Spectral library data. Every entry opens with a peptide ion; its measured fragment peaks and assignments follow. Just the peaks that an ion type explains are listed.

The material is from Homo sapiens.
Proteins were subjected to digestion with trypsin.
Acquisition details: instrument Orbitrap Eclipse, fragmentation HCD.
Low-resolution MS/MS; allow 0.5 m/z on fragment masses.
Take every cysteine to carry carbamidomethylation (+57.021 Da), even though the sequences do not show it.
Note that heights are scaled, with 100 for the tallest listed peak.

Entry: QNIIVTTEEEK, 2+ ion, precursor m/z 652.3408
129.11 (100) "y1-H2O"
147.04 (24) "y1"
215.11 (3) "a2"
226.18 (27) "b2-NH3"
243.16 (7) "b2"
258.19 (15) "y2-H2O"
276.14 (11) "y2"
452.26 (7) "b4-NH3"
736.42 (9) "y6"
737.39 (5) "y6+i"
817.49 (6) "y7-H2O"
835.45 (17) "y7"
836.32 (8) "y7+i"
948.53 (4) "y8"
P(correct): 99%

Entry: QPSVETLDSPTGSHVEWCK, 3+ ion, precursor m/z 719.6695
109.94 (18) "imm H"
129.13 (15) "y1-H2O"
147.13 (12) "y1"
159.05 (32) "imm W"
307.18 (12) "y2"
600.86 (34) "y10²⁺"
622.34 (16) "y4"
644.39 (40) "y11²⁺"
701.73 (15) "y12²⁺"
714.09 (100) "parent-H2O³⁺"
758.38 (30) "y13²⁺"
809.21 (67) "y14²⁺"
852.46 (35) "b8-H2O"
873.58 (25) "y15²⁺"
1002.54 (38) "y8"
1200.77 (31) "y10"
1201.59 (17) "y10+i"
1287.69 (17) "y11"
P(correct): 99%